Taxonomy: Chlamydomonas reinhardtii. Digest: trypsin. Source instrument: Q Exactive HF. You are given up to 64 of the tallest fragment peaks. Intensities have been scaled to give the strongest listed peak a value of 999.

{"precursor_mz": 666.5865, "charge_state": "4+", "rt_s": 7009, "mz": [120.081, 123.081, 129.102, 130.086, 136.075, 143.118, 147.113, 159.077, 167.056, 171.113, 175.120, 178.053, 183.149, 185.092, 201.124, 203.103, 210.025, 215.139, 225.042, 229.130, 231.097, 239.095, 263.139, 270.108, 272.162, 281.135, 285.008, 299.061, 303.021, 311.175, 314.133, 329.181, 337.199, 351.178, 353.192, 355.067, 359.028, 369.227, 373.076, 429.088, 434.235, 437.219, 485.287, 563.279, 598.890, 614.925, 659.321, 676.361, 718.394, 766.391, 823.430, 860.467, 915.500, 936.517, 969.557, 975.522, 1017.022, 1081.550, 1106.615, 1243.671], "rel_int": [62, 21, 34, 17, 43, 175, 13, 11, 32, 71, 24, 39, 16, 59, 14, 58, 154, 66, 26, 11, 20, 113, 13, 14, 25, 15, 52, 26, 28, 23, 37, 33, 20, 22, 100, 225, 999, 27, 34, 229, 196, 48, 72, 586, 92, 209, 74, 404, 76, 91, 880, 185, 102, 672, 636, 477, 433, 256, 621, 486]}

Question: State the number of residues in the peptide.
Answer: 24 residues.

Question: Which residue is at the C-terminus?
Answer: Arginine, R.

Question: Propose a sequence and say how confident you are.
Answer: AVTTEEGEQFAKEHGLIFLETSAR [0.99]

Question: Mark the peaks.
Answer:
- y1, 175.12
- y4, 434.24
- y5, 563.28
- y6, 676.36
- y7, 823.43
- y8, 936.52
- y10, 1106.62
- y11, 1243.67
- y18(2+), 1017.02
- y19(2+), 1081.55
- b2, 171.11
- b3, 272.16
- y2-17, 229.13
- a2, 143.12
- internal SA, 159.08
- internal TT-18, 185.09
- internal VT, 201.12
- internal TT, 203.10
- internal TE, 231.10
- internal AKE, 329.18
- imm F, 120.08

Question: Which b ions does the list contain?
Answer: b2 and b3.

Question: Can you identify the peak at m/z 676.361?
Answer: mz=676.361; ion=y6; description=the last 6 residues (LETSAR), charge 1+